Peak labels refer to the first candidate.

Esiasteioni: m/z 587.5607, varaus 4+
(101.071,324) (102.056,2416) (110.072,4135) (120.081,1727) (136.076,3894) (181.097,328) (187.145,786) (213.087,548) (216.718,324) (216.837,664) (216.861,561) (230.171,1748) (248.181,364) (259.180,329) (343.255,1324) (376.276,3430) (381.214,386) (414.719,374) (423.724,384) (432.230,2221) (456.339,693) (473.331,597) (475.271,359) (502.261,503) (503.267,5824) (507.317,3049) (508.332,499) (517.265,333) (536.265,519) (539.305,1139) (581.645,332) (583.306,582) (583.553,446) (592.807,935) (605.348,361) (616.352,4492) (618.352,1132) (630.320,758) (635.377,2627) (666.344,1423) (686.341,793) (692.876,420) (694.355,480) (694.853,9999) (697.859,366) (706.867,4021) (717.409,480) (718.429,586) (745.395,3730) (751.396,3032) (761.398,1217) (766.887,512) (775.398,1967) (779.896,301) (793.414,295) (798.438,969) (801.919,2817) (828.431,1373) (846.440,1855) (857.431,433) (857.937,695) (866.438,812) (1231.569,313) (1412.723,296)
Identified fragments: no assignments
Interpretation: no reliable match

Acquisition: Species of origin: Rattus norvegicus. Sample details: material: adenohypophysis; multiplexed conditions: negative control and GnRH (gonadorelin) treated. Protease used: trypsin. Fragment spectra were generated by HCD and measured on Q Exactive HF.